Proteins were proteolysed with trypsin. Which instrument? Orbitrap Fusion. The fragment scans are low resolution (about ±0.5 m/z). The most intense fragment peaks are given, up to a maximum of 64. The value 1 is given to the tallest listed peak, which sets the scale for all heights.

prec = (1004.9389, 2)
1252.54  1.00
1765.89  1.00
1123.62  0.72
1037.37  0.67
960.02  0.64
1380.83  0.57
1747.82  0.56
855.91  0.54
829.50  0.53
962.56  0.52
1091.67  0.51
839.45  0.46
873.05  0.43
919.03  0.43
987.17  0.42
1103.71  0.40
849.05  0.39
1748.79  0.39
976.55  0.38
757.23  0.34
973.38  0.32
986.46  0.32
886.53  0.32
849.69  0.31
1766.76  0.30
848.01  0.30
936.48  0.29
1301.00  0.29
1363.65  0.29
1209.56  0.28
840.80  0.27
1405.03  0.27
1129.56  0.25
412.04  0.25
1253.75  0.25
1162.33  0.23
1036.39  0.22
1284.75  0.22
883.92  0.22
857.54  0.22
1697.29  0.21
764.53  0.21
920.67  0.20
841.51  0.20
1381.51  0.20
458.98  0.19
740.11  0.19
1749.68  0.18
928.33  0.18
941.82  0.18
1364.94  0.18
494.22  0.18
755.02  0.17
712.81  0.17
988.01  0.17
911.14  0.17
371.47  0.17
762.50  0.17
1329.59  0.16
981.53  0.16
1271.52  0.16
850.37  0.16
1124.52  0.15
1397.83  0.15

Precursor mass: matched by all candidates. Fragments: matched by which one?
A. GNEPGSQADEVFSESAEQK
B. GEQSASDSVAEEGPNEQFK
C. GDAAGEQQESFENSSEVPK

Answer C: GDAAGEQQESFENSSEVPK.

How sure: confident, 99%
Ion assignments:
  1036.39 y9
  1123.62 y10
  1252.54 y11
  1380.83 y12
  755.02 y13++
  848.01 y15++
  1765.89 y16
  919.03 y17++
  976.55 y18++
  757.23 b8
  886.53 b9
  973.38 b10
  1363.65 b13
  1747.82 b17-H2O
  1124.52 y10 13C
  1748.79 b17-H2O 13C
  1766.76 y16 13C